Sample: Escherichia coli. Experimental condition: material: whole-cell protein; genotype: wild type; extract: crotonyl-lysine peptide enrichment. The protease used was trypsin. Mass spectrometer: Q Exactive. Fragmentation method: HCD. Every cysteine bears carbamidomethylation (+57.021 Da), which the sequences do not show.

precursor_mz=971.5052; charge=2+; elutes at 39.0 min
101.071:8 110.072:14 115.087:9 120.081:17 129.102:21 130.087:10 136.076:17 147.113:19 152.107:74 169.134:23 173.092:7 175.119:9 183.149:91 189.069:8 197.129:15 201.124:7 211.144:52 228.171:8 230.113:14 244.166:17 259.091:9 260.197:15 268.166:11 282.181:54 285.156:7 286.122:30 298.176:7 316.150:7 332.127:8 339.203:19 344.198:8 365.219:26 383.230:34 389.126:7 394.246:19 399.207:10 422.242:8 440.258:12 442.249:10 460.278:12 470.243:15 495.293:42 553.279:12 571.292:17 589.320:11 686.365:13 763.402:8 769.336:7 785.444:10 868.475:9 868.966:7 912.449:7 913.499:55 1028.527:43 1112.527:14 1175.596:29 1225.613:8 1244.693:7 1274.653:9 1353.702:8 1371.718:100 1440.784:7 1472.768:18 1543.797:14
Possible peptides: {"GMPIATPVFDGAK(cr)EAEIK": 0.99}
Theoretical neutral mass: 1940.9918 Da | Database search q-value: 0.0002 | Protein: DNA-directed RNA polymerase subunit beta (rpoB, P0A8V4) | Position in protein: 1179-1196 | Protein's organism: Escherichia coli | Observed mass: 1940.996 Da | Order taken from the database: G1-M2, P7-V8, G11-A12, A15-E16
Fragment annotation: immonium F at 120.081, y_1-H2O at 129.102, y_1-NH3 at 130.087, y_1 at 147.113, PV-CO internal at 169.134, AT internal at 173.092, PI-CO internal at 183.149, b_2 at 189.069, PV internal at 197.129, PI internal at 211.144, y_2 at 260.197, AK(cr) internal at 268.166, PIA internal at 282.181, b_3 at 286.122, TPV internal at 298.176, PVF internal at 344.198, PIAT internal at 383.230, b_4 at 399.207, a_5 at 442.249, y_4 at 460.278, b_5 at 470.243, b_6-H2O at 553.279, b_6 at 571.292, y_5 at 589.320, y_12^2+ at 686.365, y_14-H2O^2+ at 763.402, y_6 at 785.444, y_16-H2O^2+ at 868.475, y_16-NH3^2+ at 868.966, y_8 at 913.499, y_9 at 1028.527, y_10 at 1175.596, y_12 at 1371.718, y_13 at 1472.768, y_14 at 1543.797